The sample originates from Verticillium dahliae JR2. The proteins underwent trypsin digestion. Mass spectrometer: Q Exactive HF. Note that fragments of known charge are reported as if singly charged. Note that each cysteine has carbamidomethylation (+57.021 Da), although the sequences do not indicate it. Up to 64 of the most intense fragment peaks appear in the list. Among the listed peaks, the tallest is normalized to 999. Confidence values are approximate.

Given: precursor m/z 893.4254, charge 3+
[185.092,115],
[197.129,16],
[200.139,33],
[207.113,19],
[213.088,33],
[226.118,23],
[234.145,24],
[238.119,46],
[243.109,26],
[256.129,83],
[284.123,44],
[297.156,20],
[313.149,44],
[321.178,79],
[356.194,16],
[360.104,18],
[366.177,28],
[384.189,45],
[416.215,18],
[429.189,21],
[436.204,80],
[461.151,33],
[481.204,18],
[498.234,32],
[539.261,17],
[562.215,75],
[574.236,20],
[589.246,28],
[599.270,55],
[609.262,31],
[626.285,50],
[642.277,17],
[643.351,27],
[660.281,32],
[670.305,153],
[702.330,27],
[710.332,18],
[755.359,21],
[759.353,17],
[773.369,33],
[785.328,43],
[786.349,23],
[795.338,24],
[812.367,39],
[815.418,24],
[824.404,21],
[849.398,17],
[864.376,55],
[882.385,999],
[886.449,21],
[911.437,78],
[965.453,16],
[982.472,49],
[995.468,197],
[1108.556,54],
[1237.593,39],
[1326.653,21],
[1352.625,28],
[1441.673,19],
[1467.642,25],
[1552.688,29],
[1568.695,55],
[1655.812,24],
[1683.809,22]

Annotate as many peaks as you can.
y2 +SK at 234.15 | y3 +S at 321.18 | y4 +D at 436.20 | y5 +Y at 599.27 | y6 +A at 670.31 | y7 +D at 785.33 | y8 +P at 882.39 | y9 +I at 995.47 | y10 +I at 1108.56 | y11 +E at 1237.59 | y12 +D at 1352.63 | y13 +D at 1467.64 | y14 +T at 1568.70 | b2 +SP at 185.09 | b3 +A at 256.13 | b4 +G at 313.15 | b5 +A at 384.19 | b6 +N at 498.23 | b7 +Q at 626.29 | b8 +W at 812.37 | b9 +V at 911.44 | b10 +A at 982.47 | b13 +KTD at 1326.65 | b14 +D at 1441.67 | b16 +EI at 1683.81 | y8-H2O at 864.38 | b3-H2O at 238.12 | b5-H2O at 366.18 | b6-NH3 at 481.20 | b7-NH3 at 609.26 | b8-NH3 at 795.34 | b10-NH3 at 965.45 | b15-H2O at 1552.69 | a5 at 356.19 | a16 at 1655.81 | internal AK at 200.14 | internal PD at 213.09 | internal PAG at 226.12 | internal NQ at 243.11 | internal PDA at 284.12 | internal PAGA at 297.16 | internal DDE at 360.10 | internal AKTD at 416.22 | internal NQW at 429.19 | internal TDDE at 461.15 | internal PAGANQ at 539.26 | internal PDAYD at 562.22

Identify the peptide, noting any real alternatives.
* SPAGANQWVAKTDDEIIPDAYDSSK [very strong, 99%]

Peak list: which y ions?
y2, y3, y4, y5, y6, y7, y8, y9, y10, y11, y12, y13 and y14.

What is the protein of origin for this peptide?
Catalase-peroxidase (katG, A0A2J8CR15), residues 358 to 382.

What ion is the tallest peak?
The signal at m/z 882.385 is annotated y8: the last 8 residues (PDAYDSSK), charge 1+.

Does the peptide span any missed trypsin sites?
No cut occurred after K11, so the count is 1.